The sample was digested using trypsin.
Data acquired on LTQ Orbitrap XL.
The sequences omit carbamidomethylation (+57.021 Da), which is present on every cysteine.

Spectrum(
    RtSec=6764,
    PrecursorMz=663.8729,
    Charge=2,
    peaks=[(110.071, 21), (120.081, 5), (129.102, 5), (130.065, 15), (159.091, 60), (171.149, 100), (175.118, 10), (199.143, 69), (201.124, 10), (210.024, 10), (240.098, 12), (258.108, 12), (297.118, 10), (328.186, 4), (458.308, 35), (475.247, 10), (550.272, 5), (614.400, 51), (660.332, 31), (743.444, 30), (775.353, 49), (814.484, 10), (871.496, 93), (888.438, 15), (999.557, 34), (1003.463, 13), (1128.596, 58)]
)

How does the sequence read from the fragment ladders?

The 2+ precursor at m/z 663.8729 corresponds to a neutral mass of 1325.731 Da.

The y series goes from the C-terminus, and its starting value is water plus a proton (19.018):
y1 175.118: +156.100 = R
y ion 458.308: +283.190 = a gap of unknown composition
y ion 614.400: +156.092 = perhaps R, or G + V (order unknown)
y ion 743.444: +129.044 = E
y ion 814.484: +71.040 = A
y ion 871.496: +57.012 = G
y ion 999.557: +128.061 = Q
y ion 1128.596: +129.039 = E
Gap between the last y ion and the whole peptide (MH+): 198.14 = a gap consistent with V + V

b series, N-terminal residue first, counted from a proton (1.007):
b2 199.143: +198.136 = a gap consistent with V + V
b3 328.186: +129.043 = E

Partial sequence: <198.136>EQGAE<156.092><283.190>R.

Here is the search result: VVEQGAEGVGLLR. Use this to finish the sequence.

The gap of 198.136 is VV, calculated 198.137.
The gap of 156.092 is GV, calculated 156.090.
The gap of 283.190 is GLL, calculated 283.190.
Calculated mass 1325.730 Da; observed 1325.731 Da.

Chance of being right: 0.99
Peak identities:
175.118: y1
458.308: y4
614.400: y6
743.444: y7
814.484: y8
871.496: y9
999.557: y10
1128.596: y11
199.143: b2
328.186: b3
171.149: a2
240.098: int. EQ-H2O
258.108: int. EQ